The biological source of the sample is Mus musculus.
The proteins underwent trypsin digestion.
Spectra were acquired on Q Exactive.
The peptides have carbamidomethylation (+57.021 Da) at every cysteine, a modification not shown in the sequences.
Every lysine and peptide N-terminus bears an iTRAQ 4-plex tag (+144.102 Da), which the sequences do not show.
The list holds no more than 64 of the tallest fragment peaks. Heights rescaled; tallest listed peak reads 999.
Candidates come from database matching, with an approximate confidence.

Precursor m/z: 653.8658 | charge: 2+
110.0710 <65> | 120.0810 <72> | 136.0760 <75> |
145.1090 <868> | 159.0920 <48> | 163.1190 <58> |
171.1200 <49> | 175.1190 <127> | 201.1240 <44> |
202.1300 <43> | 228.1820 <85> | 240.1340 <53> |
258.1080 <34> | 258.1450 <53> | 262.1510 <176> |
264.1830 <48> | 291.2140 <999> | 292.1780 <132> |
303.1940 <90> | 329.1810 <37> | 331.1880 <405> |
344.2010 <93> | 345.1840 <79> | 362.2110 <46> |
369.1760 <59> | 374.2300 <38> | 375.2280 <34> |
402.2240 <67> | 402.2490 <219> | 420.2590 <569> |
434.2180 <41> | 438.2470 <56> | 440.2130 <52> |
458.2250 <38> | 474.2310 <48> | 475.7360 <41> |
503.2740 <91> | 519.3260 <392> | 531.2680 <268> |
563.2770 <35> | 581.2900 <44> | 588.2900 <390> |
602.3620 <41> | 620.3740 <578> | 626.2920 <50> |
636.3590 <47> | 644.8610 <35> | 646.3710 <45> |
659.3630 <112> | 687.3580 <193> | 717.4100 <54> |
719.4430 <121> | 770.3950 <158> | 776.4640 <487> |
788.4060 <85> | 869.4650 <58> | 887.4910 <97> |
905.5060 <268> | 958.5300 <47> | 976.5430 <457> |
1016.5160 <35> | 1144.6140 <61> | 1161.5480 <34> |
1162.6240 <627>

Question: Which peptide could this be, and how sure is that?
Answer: WAEGVTVEK, high, 99%

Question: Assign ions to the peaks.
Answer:
145.1090,intact tag
159.0920,imm W
201.1240,int(VT)
240.1340,int(GVT-H2O)
258.1080,int(AEG)
258.1450,int(GVT)
291.2140,y1
303.1940,a1
331.1880,b1
374.2300,a2
402.2240,b2
402.2490,y2-H2O
420.2590,y2
503.2740,a3
519.3260,y3
531.2680,b3
588.2900,b4
602.3620,y4-H2O
620.3740,y4
644.8610,precursor-H2O++
659.3630,a5
687.3580,b5
719.4430,y5
770.3950,b6-H2O
776.4640,y6
788.4060,b6
869.4650,b7-H2O
905.5060,y7
958.5300,y8-H2O
976.5430,y8
1016.5160,b8

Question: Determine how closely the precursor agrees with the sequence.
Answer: We calculate m/z 653.8659, so the error is -0.1 ppm.

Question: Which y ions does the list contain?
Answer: y1, y2, y3, y4, y5, y6, y7 and y8.

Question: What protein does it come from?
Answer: Calcium-binding tyrosine phosphorylation-regulated protein (Cabyr, Q9D424), residues 71 to 79.